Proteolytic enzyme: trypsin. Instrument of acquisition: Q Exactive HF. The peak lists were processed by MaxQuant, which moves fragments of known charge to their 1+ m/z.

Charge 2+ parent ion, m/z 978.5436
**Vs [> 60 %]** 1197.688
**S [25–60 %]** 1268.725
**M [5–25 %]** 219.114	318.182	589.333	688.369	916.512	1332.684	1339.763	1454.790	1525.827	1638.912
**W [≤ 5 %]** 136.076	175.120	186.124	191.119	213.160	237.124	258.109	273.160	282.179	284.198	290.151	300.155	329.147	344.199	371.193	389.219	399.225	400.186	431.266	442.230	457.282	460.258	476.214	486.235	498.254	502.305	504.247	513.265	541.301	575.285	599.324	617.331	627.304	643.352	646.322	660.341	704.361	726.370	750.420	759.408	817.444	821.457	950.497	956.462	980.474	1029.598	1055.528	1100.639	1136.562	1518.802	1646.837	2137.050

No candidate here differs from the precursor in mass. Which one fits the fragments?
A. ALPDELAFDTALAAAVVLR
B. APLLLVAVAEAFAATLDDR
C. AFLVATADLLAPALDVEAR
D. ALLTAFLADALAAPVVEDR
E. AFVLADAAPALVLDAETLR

AFVLADAAPALVLDAETLR, candidate E.

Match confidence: secure
Annotated peaks: 1197.688 is y11; 1268.725 is y12; 1454.790 is y14; 318.182 is b3; 1525.827 is y15; 219.114 is b2; 589.333 is y5; 1339.763 is y13; 1638.912 is y16; 916.512 is y8; 688.369 is b7; 817.444 is y7; 431.266 is b4; 175.120 is y1; 191.119 is a2; 617.331 is b6; 300.155 is internal LAD; 704.361 is y6; 502.305 is b5; 258.109 is internal ADA; 329.147 is internal ADAA; 1029.598 is y9; 599.324 is b6-H2O; 399.225 is internal VLAD; 1100.639 is y10; 213.160 is internal VL; 371.193 is internal LADA; 759.408 is b8; 284.198 is internal VLA